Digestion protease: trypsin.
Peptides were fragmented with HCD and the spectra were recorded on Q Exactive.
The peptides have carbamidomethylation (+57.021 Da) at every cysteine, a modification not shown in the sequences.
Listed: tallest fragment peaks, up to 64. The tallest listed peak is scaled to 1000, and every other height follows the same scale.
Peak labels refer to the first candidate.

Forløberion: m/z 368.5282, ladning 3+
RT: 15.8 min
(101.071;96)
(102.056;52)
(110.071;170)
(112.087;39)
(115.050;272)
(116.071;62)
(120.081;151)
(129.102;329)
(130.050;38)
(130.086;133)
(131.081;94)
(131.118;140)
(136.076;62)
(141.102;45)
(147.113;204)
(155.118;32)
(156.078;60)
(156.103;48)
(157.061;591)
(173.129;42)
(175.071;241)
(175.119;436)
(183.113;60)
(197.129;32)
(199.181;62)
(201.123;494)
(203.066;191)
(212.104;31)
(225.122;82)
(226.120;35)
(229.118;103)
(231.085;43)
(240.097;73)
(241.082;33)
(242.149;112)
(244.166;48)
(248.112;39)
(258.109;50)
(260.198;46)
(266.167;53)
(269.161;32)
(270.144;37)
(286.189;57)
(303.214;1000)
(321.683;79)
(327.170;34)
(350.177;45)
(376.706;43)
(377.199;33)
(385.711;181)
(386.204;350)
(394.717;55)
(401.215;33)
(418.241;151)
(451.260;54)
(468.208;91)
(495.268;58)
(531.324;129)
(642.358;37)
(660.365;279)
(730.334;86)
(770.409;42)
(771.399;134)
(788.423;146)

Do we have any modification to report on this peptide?
None to report.

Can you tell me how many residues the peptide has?
Its length is 9 residues.

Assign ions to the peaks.
175.119 y1; 303.214 y2; 418.241 y3; 531.324 y4; 266.167 y4^2+; 660.365 y5; 788.423 y6; 394.717 y6^2+; 451.260 y7^2+; 203.066 b2; 286.189 y2-NH3; 401.215 y3-NH3; 642.358 y5-H2O; 321.683 y5-H2O^2+; 770.409 y6-H2O; 771.399 y6-NH3; 385.711 y6-H2O^2+; 386.204 y6-NH3^2+; 175.071 a2; 201.123 DI-CO internal; 229.118 DI internal; 240.097 QE-H2O internal; 242.149 IQ internal; 258.109 QE internal; 101.071 Imm-Q; 102.056 Imm-E; 112.087 Imm-R-NH3

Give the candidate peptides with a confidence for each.
1. SDIQEIDKR | very strong, 99%

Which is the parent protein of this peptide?
Autophagy-related protein (DASC09_058130, A0AAV5QVD2, Saccharomycopsis crataegensis), residues 39 to 47.